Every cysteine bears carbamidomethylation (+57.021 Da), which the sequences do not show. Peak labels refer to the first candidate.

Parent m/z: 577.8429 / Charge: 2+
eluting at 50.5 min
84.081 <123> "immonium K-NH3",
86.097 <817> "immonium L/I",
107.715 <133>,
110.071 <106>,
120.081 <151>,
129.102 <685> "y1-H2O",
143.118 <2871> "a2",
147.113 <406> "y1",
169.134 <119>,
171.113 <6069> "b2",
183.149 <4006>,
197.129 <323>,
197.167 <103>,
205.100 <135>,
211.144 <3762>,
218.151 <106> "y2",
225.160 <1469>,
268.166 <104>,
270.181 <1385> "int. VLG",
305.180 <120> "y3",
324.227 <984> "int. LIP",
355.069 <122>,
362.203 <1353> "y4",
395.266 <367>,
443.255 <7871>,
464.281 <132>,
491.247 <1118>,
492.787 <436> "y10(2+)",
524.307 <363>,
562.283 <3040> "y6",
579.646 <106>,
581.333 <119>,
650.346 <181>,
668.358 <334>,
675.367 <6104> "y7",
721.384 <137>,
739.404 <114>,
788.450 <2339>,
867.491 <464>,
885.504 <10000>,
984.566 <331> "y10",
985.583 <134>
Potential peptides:
1. GLIPVLGE[Methyl]GSAK | 55%

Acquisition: Enzyme used for proteolysis: trypsin. For these measurements the instrument was Q Exactive HF.